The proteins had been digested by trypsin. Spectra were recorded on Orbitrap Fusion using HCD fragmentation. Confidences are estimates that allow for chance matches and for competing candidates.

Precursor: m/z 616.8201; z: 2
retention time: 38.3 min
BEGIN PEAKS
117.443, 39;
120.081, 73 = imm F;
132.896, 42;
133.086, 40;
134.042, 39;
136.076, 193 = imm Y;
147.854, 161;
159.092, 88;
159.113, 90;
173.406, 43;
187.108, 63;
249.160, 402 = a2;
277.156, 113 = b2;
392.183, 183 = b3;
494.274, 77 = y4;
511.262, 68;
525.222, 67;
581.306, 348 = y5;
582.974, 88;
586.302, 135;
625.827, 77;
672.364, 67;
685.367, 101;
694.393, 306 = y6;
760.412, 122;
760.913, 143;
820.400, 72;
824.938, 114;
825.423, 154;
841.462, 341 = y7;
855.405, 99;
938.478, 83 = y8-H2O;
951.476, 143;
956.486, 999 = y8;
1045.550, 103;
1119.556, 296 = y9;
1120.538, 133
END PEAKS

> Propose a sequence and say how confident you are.
IYDFISYGVR, probability 0.99

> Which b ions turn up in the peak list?
b2 and b3.

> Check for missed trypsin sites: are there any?
Missed sites: 0.

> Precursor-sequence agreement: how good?
m/z calculated: 616.8191. Resulting error: +1.6 ppm.

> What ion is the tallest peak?
Peak m/z 956.486 -> y8: the last 8 residues (DFISYGVR), charge 1+.